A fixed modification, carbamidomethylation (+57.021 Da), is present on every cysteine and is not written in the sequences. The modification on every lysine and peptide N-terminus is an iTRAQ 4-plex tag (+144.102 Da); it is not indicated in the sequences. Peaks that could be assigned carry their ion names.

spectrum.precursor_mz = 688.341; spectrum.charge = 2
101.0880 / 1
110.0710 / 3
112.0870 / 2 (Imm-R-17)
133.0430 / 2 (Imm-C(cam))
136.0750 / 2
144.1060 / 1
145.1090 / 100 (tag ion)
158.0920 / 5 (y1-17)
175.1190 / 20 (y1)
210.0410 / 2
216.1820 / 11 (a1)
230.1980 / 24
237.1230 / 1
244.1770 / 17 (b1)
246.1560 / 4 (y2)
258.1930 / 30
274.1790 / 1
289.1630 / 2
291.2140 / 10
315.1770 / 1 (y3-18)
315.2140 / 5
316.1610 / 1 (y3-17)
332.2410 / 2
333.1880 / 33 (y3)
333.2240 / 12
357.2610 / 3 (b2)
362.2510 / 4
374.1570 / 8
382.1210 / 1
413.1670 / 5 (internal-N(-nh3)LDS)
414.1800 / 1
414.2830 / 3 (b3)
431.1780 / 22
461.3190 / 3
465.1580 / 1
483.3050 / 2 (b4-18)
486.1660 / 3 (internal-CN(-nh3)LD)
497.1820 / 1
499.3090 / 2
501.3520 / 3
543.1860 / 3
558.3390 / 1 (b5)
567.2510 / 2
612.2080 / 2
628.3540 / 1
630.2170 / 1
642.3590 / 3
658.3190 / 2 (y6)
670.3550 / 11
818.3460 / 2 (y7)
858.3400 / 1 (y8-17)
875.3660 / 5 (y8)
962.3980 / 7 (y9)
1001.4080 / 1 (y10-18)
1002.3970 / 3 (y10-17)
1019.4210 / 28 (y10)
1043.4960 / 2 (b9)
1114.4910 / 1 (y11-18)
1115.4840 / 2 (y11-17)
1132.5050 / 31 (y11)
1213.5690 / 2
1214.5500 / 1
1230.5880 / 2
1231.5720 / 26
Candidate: VIGSGCN(-nh3)LDSAR
Assignment confidence: 0.70

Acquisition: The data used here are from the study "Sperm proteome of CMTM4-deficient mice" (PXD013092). Sample species: Mus musculus. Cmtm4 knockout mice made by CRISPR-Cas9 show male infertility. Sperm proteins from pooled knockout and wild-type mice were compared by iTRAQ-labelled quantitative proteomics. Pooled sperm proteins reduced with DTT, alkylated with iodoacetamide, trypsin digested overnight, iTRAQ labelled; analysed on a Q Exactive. The sample: material: sperm; itraq mix: Cmtm4 knockout and wild type. Peptides were produced with trypsin as the protease. Run on Q Exactive.